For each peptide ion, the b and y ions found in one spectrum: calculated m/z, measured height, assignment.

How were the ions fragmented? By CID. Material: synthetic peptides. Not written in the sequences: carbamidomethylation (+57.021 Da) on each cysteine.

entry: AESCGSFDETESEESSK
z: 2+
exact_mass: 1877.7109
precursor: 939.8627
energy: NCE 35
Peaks
288.1190/0.2 (b3)
321.1768/4.3 (y3)
448.1497/2.2 (b4)
450.2195/10.7 (y4)
505.1711/2.5 (b5)
570.7306/1.6 (y10^2)
579.2620/10.9 (y5)
592.2031/5.6 (b6)
644.2648/1.7 (y11^2)
666.2941/37.3 (y6)
716.2915/3.4 (y13^2)
739.2715/10.0 (b7)
795.3367/21.4 (y7)
796.3069/36.9 (y14^2)
839.8229/100.0 (y15^2)
854.2985/14.7 (b8)
896.3843/44.8 (y8)
904.3442/5.5 (y16^2)
983.3411/13.0 (b9)
1025.4269/32.4 (y9)
1084.3888/6.9 (b10)
1140.4539/58.6 (y10)
1213.4314/9.9 (b11)
1287.5223/44.4 (y11)
1300.4634/3.3 (b12)
1374.5543/23.4 (y12)
1429.5060/9.1 (b13)
1431.5758/43.5 (y13)
1558.5486/10.2 (b14)
1591.6064/4.4 (y14)
1645.5806/4.8 (b15)
1678.6384/6.3 (y15)
1732.6127/2.3 (b16)
$$$$

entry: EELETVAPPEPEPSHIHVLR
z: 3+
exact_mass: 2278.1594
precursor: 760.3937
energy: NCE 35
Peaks
259.0925/0.7 (b2)
288.2030/1.8 (y2)
319.2108/1.1 (y5^2)
372.1765/3.2 (b3)
387.2714/3.8 (y3)
387.7403/0.2 (y6^2)
431.2563/1.5 (y7^2)
479.7827/1.3 (y8^2)
501.2191/5.2 (b4)
524.3303/2.3 (y4)
544.3040/1.8 (y9^2)
592.8304/6.1 (y10^2)
602.2668/4.5 (b5)
637.4144/4.4 (y5)
657.3517/4.9 (y11^2)
701.3352/14.6 (b6)
754.4044/85.9 (y13^2)
772.3723/7.7 (b7)
774.4733/1.8 (y6)
789.9230/100.0 (y14^2)
821.8834/1.5 (b15^2)
839.4572/13.9 (y15^2)
861.5054/2.2 (y7)
869.4251/6.0 (b8)
878.4254/1.1 (b16^2)
889.9810/11.2 (y16^2)
954.5023/10.0 (y17^2)
958.5581/6.0 (y8)
966.4778/1.3 (b9)
996.4891/1.3 (b18^2)
1075.5657/0.9 (y19^2)
1087.6007/2.9 (y9)
1095.5204/4.2 (b10)
1184.6534/3.8 (y10)
1192.5732/0.6 (b11)
1313.6960/0.3 (y11)
1321.6158/0.9 (b12)
1410.7488/0.3 (y12)
1418.6686/0.1 (b13)
$$$$

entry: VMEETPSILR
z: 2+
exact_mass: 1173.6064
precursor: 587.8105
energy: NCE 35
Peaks
175.1190/5.1 (y1)
231.1162/24.0 (b2)
288.2030/28.0 (y2)
293.1896/8.8 (y5^2)
360.1588/17.4 (b3)
401.2871/3.1 (y3)
408.2347/0.2 (y7^2)
472.7560/11.7 (y8^2)
488.3191/5.3 (y4)
489.2014/19.0 (b4)
538.2762/19.5 (y9^2)
585.3719/0.3 (y5)
590.2490/0.1 (b5)
686.4196/41.7 (y6)
687.3018/13.3 (b6)
774.3339/0.7 (b7)
815.4622/40.7 (y7)
887.4179/4.0 (b8)
944.5048/100.0 (y8)
1000.5020/3.9 (b9)
1075.5452/1.8 (y9)
$$$$

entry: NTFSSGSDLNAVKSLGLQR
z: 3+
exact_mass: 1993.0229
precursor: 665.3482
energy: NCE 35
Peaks
216.0979/5.3 (b2)
237.1452/0.1 (y4^2)
293.6872/0.1 (y5^2)
303.1775/0.3 (y2)
337.2032/0.2 (y6^2)
363.1663/5.9 (b3)
401.2507/1.5 (y7^2)
416.2616/0.5 (y3)
450.1983/3.9 (b4)
450.7849/1.1 (y8^2)
473.2831/4.0 (y4)
486.3035/0.7 (y9^2)
537.2303/1.0 (b5)
543.3250/1.7 (y10^2)
594.2518/1.6 (b6)
599.8669/2.7 (y11^2)
657.3804/2.5 (y12^2)
673.3992/2.2 (y6)
681.2839/0.3 (b7)
700.8964/6.5 (y13^2)
704.8388/0.4 (b14^2)
729.4072/25.4 (y14^2)
761.3808/1.4 (b15^2)
772.9232/15.5 (y15^2)
789.8915/0.8 (b16^2)
796.3108/0.3 (b8)
801.4941/0.8 (y7)
816.4392/95.1 (y16^2)
846.4336/0.6 (b17^2)
889.9734/100.0 (y17^2)
900.5625/0.2 (y8)
909.3948/0.5 (b9)
910.4629/0.2 (b18^2)
971.5997/0.3 (y9)
1023.4378/0.1 (b10)
1085.6426/0.2 (y10)
1094.4749/0.2 (b11)
1193.5433/0.3 (b12)
1198.7267/0.2 (y11)
$$$$

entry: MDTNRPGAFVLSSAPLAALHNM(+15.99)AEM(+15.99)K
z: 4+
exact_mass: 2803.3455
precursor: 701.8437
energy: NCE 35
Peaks
212.0990/0.2 (y3^2)
247.0747/1.7 (b2)
294.1482/2.1 (y2)
298.1266/0.8 (y7^3)
309.6368/0.4 (b5^2)
321.1353/0.3 (y5^2)
348.1224/1.1 (b3)
358.1632/1.1 (b6^2)
359.5003/1.5 (y9^3)
378.1568/0.5 (y6^2)
383.1793/1.1 (y10^3)
422.1925/2.2 (b8^2)
423.1908/1.5 (y3)
446.6862/1.6 (y7^2)
462.1653/1.0 (b4)
476.9040/1.1 (y13^3)
494.2279/3.5 (y4)
495.7267/13.8 (b9^2)
503.2282/3.4 (y8^2)
505.9146/1.7 (y14^3)
534.9254/1.6 (y15^3)
538.7468/2.2 (y9^2)
545.2609/43.4 (b10^2)
572.6200/7.1 (y16^3)
574.2654/2.5 (y10^2)
601.8030/61.9 (b11^2)
618.2664/4.2 (b5)
630.8074/4.3 (y11^2)
641.2633/4.7 (y5)
645.3190/51.4 (b12^2)
678.3447/5.7 (y19^3)
679.3338/99.9 (y12^2)
684.0228/100.0 (b20^3)
688.8350/68.6 (b13^2)
714.8524/26.6 (y13^2)
715.3192/26.6 (b6)
724.3536/17.0 (b14^2)
729.7028/4.6 (y21^3)
755.3062/3.7 (y6)
758.3683/49.0 (y14^2)
772.3406/3.1 (b7)
781.7365/74.3 (y22^3)
794.7280/3.3 (b23^3)
801.8843/96.8 (y15^2)
819.7507/4.6 (y23^3)
837.7421/3.0 (b24^3)
843.3777/7.6 (b8)
853.4333/27.3 (y24^3)
858.4264/61.8 (y16^2)
891.7756/23.9 (y25^3)
892.3652/23.9 (y7)
900.4591/7.1 (b18^2)
907.9606/7.2 (y17^2)
957.0011/4.3 (b19^2)
981.4948/2.9 (y18^2)
990.4462/7.7 (b9)
1005.4492/4.2 (y8)
1025.5305/0.6 (b20^2)
1045.5240/0.7 (y20^2)
1076.4863/1.4 (y9)
1082.5520/0.1 (b21^2)
1089.5146/9.0 (b10)
1094.0504/1.1 (y21^2)
1147.5234/0.6 (y10)
1172.1011/0.3 (y22^2)
1191.5883/0.4 (b23^2)
1202.5986/0.7 (b11)
1256.1096/0.6 (b24^2)
1260.6075/0.5 (y11)
1289.6307/0.4 (b12)
1337.1598/0.1 (y25^2)
1357.6603/0.1 (y12)
1376.6627/0.1 (b13)
1447.6998/0.6 (b14)
1715.8455/0.1 (y16)
$$$$

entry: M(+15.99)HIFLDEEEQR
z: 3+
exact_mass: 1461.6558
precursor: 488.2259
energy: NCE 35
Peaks
143.0544/0.2 (b2^2)
152.0924/0.3 (y2^2)
175.1190/14.0 (y1)
216.6137/5.3 (y3^2)
273.1307/1.8 (b4^2)
281.1350/9.9 (y4^2)
285.1016/3.0 (b2)
303.1775/34.0 (y2)
329.6727/21.2 (b5^2)
345.6563/19.4 (y5^2)
387.1862/43.1 (b6^2)
398.1856/7.9 (b3)
403.1698/37.9 (y6^2)
432.2201/96.4 (y3)
451.7075/100.0 (b7^2)
516.2288/54.3 (b8^2)
533.2460/2.5 (y8^2)
545.2541/32.9 (b4)
561.2627/69.0 (y4)
580.7501/54.1 (b9^2)
644.7794/19.8 (b10^2)
658.3175/55.1 (y10^2)
658.3381/55.1 (b5)
690.3053/22.5 (y5)
773.3651/32.9 (b6)
805.3323/14.7 (y6)
902.4077/13.5 (b7)
918.4163/1.3 (y7)
1031.4503/3.1 (b8)
1160.4928/0.1 (b9)
1178.5688/0.1 (y9)
$$$$

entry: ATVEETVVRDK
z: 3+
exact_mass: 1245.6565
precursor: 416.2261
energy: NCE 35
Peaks
147.1128/1.5 (y1)
173.0921/12.2 (b2)
259.1583/0.3 (y4^2)
262.1397/0.2 (y2)
272.1605/0.3 (b3)
308.6925/0.4 (y5^2)
359.2163/8.3 (y6^2)
401.2031/2.0 (b4)
418.2408/0.1 (y3)
423.7376/2.8 (y7^2)
488.2589/21.6 (y8^2)
517.3093/5.5 (y4)
530.2457/0.6 (b5)
537.7931/100.0 (y9^2)
550.7828/1.2 (b10^2)
588.3170/10.1 (y10^2)
616.3777/0.3 (y5)
631.2933/1.6 (b6)
717.4254/0.3 (y6)
730.3618/0.1 (b7)
829.4302/0.1 (b8)
846.4680/0.2 (y7)
975.5106/0.1 (y8)
$$$$

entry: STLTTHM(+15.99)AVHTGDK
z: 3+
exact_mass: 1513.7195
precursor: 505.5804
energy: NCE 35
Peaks
147.1128/1.2 (y1)
189.0870/11.4 (b2)
262.1397/0.3 (y2)
279.1375/2.3 (y5^2)
302.1711/1.6 (b3)
319.1612/1.6 (y3)
321.1663/0.2 (b6^2)
328.6718/0.4 (y6^2)
364.1903/0.2 (y7^2)
394.6840/0.4 (b7^2)
403.2187/3.1 (b4)
420.2089/3.8 (y4)
430.2025/0.4 (b8^2)
437.7080/6.0 (y8^2)
479.7368/5.4 (b9^2)
506.2375/0.3 (y9^2)
548.2662/4.4 (b10^2)
556.7613/31.3 (y10^2)
557.2678/31.3 (y5)
598.7900/7.2 (b11^2)
607.2852/82.6 (y11^2)
627.3008/0.1 (b12^2)
641.3253/1.2 (b6)
656.3362/3.2 (y6)
663.8271/100.0 (y12^2)
684.8143/20.3 (b13^2)
714.3510/6.2 (y13^2)
727.3734/2.2 (y7)
788.3607/0.3 (b7)
859.3978/1.3 (b8)
874.4088/1.5 (y8)
958.4662/1.2 (b9)
1011.4677/0.2 (y9)
1095.5251/0.1 (b10)
1112.5153/0.1 (y10)
$$$$